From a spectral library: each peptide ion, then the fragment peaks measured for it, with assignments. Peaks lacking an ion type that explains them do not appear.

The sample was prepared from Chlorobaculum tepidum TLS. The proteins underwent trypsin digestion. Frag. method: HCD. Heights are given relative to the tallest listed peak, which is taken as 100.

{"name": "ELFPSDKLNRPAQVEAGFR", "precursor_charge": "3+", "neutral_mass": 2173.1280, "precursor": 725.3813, "mzs": [185.092,201.123,215.139,225.123,229.118,243.134,290.149,450.246,579.286,595.652,622.828,644.673,678.354,679.372,719.380,734.909,743.418,800.928,844.448,884.468,892.973,966.506,974.506], "intensities": [4,5,43,8,4,21,4,13,5,34,7,12,6,8,6,6,34,11,34,14,100,16,13], "label": ["int. PS","int. VE-CO","a(2)","b(2)-H2O","int. VE","b(2)","y(5)++","y(4)","y(5)","y(16)+++","y(11)++","y(17)+++","y(6)","y(12)++","p-H2O+++","y(13)-NH3++","y(13)++","y(14)++","y(15)++","y(16)-NH3++","y(16)++","y(17)++","y(9)"]}
Probability correct: 99%

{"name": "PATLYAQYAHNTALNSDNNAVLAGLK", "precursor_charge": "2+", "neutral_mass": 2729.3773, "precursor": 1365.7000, "mzs": [252.133,270.145,317.218,363.166,383.229,388.255,501.340,518.298,546.292,600.413,617.329,671.439,745.388,899.532,908.451,1057.489,1101.592,1116.556,1215.634,1328.710,1357.185,1402.663,1515.762,1614.853,1751.903], "intensities": [53,69,62,37,57,100,93,52,44,32,32,34,45,79,36,41,27,49,38,42,38,53,64,48,55], "label": ["b(3)-H2O","b(3)","y(3)","int. YAQ","b(4)","y(4)","y(5)","a(5)","b(5)","y(6)","b(6)","y(7)","b(7)","y(9)","b(8)","b(20)-NH3++","y(11)","b(10)","y(12)","y(13)","p-NH3++","b(13)","b(14)","y(16)","y(17)"]}
Probability correct: 99%

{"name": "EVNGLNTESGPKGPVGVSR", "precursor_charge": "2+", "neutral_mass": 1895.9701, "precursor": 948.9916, "mzs": [201.124,211.108,226.155,262.151,285.155,325.152,382.171,400.182,418.242,520.796,614.363,671.384,777.919,834.940,896.530,940.488,953.550,1040.585,1169.627,1270.673,1367.701,1384.718,1385.717], "intensities": [33,11,11,18,13,35,25,18,21,24,37,100,14,27,40,17,58,85,48,45,17,57,69], "label": ["a(2)","b(2)-H2O","int. PK","y(2)","int. NGL","b(3)-H2O","b(4)-H2O","b(4)","y(4)","y(11)++","y(6)","y(7)","y(16)++","y(17)++","y(9)","p-NH3++","y(10)","y(11)","y(12)","y(13)","y(14)-NH3","y(14)","y(14) iso1"]}
Probability correct: 99%